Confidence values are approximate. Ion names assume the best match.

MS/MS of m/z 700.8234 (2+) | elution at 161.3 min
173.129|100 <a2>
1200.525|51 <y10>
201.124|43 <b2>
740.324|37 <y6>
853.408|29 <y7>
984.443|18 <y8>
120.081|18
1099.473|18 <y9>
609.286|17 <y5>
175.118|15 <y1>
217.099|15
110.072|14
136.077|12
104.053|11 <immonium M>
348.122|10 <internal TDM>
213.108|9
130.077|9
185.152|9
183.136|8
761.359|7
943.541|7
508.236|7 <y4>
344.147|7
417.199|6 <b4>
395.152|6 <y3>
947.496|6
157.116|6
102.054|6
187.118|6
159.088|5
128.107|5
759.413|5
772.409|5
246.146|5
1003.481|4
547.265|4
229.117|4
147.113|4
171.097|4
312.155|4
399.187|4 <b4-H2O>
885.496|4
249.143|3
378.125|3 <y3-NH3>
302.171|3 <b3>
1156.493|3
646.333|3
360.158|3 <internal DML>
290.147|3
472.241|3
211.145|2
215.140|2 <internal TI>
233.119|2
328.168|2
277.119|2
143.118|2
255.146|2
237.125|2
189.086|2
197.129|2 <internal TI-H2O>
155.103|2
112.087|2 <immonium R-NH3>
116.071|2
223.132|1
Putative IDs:
  TVTDMLMTIC(mmts)AR [very high, 99%]
Modifications: methylthio (MMTS) blocking on C10
Molecular formula: C56H101N15O18S4
Calculated monoisotopic mass: 1399.6332 Da
Mass error: -0.7 ppm
Matched intensity: 63%
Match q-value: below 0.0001
Taxon: Gallus gallus
Neutral mass: 1399.632 Da

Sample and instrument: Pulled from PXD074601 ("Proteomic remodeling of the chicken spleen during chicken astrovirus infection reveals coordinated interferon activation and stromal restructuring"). Sample from Gallus gallus. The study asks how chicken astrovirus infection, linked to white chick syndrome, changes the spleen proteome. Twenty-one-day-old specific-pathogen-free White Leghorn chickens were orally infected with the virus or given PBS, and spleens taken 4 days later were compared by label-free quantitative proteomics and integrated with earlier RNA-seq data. Sample details: strain: specific-pathogen-free White Leghorn; material: spleen; time: 4 days post-infection. Proteins were digested with trypsin. MS/MS acquired on Q Exactive.